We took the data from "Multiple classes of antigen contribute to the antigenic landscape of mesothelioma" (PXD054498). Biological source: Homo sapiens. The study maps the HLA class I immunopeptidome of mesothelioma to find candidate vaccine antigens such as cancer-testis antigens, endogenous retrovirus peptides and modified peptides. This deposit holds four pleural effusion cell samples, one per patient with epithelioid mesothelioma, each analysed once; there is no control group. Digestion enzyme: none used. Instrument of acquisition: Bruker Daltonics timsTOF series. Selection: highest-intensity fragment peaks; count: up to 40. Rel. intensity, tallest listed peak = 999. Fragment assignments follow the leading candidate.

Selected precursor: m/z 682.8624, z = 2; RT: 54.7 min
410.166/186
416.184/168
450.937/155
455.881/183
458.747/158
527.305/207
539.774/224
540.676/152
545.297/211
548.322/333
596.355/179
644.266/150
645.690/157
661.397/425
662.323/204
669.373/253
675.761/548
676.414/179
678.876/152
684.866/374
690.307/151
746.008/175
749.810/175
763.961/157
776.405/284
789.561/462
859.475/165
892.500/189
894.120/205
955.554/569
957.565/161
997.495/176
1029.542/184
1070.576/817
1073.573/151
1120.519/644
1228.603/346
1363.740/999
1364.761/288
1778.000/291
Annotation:
- 545.30: y4
- 955.55: y8
- 410.17: b3
- 1070.58: b9
- 527.31: y4-H2O
Peptide call: FFDPSLLHLLY
Chance of being right: 90%
Other contenders: nothing close
Order taken from the database: F1-D3, P4-L7, H8-L9, L10-Y11